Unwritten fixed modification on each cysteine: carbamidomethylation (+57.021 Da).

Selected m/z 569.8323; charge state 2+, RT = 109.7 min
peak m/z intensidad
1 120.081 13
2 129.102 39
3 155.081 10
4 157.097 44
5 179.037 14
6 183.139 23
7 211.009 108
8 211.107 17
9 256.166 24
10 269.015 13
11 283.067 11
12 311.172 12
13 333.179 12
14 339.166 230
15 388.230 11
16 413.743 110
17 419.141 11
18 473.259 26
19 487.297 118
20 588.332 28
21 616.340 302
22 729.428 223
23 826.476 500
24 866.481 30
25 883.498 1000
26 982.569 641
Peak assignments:
* 388.23 = y3 +NVR
* 487.30 = y4 +V
* 616.34 = y5 +E
* 729.43 = y6 +L
* 826.48 = y7 +P
* 413.74 = y7++
* 883.50 = y8 +G
* 982.57 = y9 +V
* 157.10 = b1 +[Carbamyl]-I
* 256.17 = b2 +V
* 866.48 = y8-NH3
* 129.10 = a1
* 155.08 = int(GP)
Shortlist:
#1 [Carbamyl]-IVGPLEVNVR 0.85
Chemical formula: C50H87N15O15
Calculated monoisotopic mass: 1137.6506 Da
Precursor mass error: -0.5 ppm
Intensity explained: 85%
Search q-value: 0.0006
Protein match: Cartilage intermediate layer protein 1 (CILP, O75339)

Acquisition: Sample from Homo sapiens. Proteolysis: trypsin. Instrument of acquisition: Q Exactive.